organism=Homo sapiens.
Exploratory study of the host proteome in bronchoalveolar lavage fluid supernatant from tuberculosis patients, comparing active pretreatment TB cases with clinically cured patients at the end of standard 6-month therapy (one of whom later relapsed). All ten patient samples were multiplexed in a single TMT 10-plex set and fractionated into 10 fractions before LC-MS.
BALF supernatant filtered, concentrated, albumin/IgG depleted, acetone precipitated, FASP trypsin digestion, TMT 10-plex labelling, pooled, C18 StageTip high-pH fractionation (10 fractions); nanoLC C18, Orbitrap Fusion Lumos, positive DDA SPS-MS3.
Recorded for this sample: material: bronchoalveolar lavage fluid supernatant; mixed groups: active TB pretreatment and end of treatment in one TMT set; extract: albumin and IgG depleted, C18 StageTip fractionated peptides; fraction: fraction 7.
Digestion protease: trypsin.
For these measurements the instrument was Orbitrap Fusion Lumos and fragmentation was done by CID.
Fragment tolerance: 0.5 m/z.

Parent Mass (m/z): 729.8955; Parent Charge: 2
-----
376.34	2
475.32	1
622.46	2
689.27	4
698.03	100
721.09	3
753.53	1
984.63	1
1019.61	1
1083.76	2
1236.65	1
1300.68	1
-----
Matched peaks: 689.27 -> b5-NH3+ | 721.09 -> p-H2O++ | 376.34 -> y1+ | 622.46 -> y3+ | 475.32 -> y2+ | 984.63 -> b7+
Match: [TMT6plex]-SM[Oxidation]GNAMFVK[TMT6plex]
How sure: highly likely, 85%
Modifications: a TMT 6/10/11-plex tag on the N-terminus, oxidation on M2 and a TMT 6/10/11-plex tag on K9 | Chemical formula: C58[13C]8H109N13[15N]2O17S2 | Source protein: Alpha-1-antichymotrypsin (SERPINA3, P01011) | Residues: 136-144 | Protein's organism: Homo sapiens | Peptide ends: one end was not made by the enzyme | Order not fixed by the main ion series: S1-M6